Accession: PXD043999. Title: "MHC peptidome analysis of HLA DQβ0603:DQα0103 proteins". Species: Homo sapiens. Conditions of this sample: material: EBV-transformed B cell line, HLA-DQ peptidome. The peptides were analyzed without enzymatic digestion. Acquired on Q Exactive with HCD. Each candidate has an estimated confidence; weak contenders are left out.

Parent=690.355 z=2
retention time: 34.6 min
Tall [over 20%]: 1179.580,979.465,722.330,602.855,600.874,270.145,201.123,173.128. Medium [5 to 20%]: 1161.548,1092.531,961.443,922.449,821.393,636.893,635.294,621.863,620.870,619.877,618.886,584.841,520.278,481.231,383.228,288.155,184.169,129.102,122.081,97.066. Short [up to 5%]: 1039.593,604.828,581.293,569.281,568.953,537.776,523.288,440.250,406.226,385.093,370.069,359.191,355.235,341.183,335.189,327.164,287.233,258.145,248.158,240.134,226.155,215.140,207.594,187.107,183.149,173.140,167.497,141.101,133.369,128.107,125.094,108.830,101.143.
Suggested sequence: TVSLGTVSDNASTK [0.99]
Theoretical neutral mass: 1378.6940 Da
Bonds covered: 11 of 13
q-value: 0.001
Order taken from the database: T1-V2, T13-K14
Fragment assignments:
129.102 → y1-H2O
173.128 → a2
187.107 → int(VS)
201.123 → b2
240.134 → int(SLG-H2O)
248.158 → y2
258.145 → int(SLG)
270.145 → b3-H2O
288.155 → b3
335.189 → y3
359.191 → int(SLGT)
383.228 → b4-H2O
406.226 → y4
440.250 → b5-H2O
481.231 → y10-H2O^2+
520.278 → y5
537.776 → y11-H2O^2+
581.293 → y12-H2O^2+
635.294 → y6
722.330 → y7
821.393 → y8
922.449 → y9
961.443 → y10-H2O
979.465 → y10
1179.580 → y12